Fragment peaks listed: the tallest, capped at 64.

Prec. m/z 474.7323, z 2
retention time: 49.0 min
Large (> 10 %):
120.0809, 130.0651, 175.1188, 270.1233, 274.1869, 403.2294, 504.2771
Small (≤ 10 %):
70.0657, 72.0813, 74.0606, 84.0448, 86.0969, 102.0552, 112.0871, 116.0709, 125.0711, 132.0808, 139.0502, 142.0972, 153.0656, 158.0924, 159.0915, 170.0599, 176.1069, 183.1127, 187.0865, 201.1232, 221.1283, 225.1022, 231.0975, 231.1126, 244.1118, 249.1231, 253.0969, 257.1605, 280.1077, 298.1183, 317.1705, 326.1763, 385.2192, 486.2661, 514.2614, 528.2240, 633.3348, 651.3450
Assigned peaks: imm. F = 120.0809; y2 = 274.1869; a2 = 270.1233; y4 = 504.2771; y1 = 175.1188; y3 = 403.2294; y5 = 651.3450; b2 = 298.1183; b2-H2O = 280.1077; FT-CO internal = 221.1283; FT-H2O internal = 231.1126; imm. V = 72.0813; FT internal = 249.1231; y2-NH3 = 257.1605; y1-NH3 = 158.0924; TE internal = 231.0975; imm. W = 159.0915; y5-H2O = 633.3348; a1 = 84.0448; y5-H2O 2+ = 317.1705; y3-H2O = 385.2192; y5 2+ = 326.1763; b4-H2O = 528.2240; imm. E = 102.0552; imm. T = 74.0606; y4-H2O = 486.2661; imm. R-NH3 = 112.0871
What it could be:
1) [Gln->pyro-Glu]-QWFTEVR (99%)
Mods: cyclisation to pyroglutamate on the N-terminus
Theoretical neutral mass: 947.4501 Da
Error: -0.1 ppm
Bond coverage: 5 of 6
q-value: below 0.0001
Measured neutral mass: 947.450 Da

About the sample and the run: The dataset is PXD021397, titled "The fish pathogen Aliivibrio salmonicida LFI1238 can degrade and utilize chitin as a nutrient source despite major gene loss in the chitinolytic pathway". Organism of origin: Aliivibrio salmonicida LFI1238. Sample details: strain: LFI1238; medium: minimal medium with 1% beta-chitin as sole carbon source; time: mid-exponential phase. The digesting enzyme was trypsin. How were the spectra acquired? On Q Exactive, using HCD.